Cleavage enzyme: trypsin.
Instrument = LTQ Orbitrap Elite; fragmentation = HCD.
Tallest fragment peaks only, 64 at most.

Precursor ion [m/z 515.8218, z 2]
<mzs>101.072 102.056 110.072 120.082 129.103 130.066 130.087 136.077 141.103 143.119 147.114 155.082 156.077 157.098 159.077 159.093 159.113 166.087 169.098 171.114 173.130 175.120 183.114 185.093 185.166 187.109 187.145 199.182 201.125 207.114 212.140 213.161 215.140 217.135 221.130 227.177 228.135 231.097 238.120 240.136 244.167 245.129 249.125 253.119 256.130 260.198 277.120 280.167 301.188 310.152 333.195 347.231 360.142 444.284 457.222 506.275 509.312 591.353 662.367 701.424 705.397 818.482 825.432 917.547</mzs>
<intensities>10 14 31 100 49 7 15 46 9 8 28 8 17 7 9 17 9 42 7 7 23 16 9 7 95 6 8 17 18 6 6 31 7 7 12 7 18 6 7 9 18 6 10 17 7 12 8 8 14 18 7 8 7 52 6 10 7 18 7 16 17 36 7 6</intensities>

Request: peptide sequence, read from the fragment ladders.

The precursor appears at m/z 515.8218 with charge 2+; its neutral mass is 1029.629 Da.

We read the y series from the C-terminus, starting from water plus a proton (19.018):
y1 147.114: +128.096 = K
y2 260.198: +113.084 = L/I
y3 347.231: +87.033 = S
y4 444.284: +97.053 = P
y5 591.353: +147.069 = F
y6 705.397: +114.044 = N
y7 818.482: +113.085 = L/I
y8 917.547: +99.065 = V
From the final y ion to the whole peptide (MH+): 113.09 = L/I

The matching peptide is LVLNFPSLK; 1029.622 Da is its calculated mass. The steps do not tell L from I, so the letters chosen there are not shown by the ladders.

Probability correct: 99%
Identified fragments: immonium F = 120.082, y1-H2O = 129.103, y1-NH3 = 130.087, y1 = 147.114, a2 = 185.166, b2 = 213.161, y2 = 260.198, y3 = 347.231, y4 = 444.284, y5 = 591.353, y6 = 705.397, y7 = 818.482, y8 = 917.547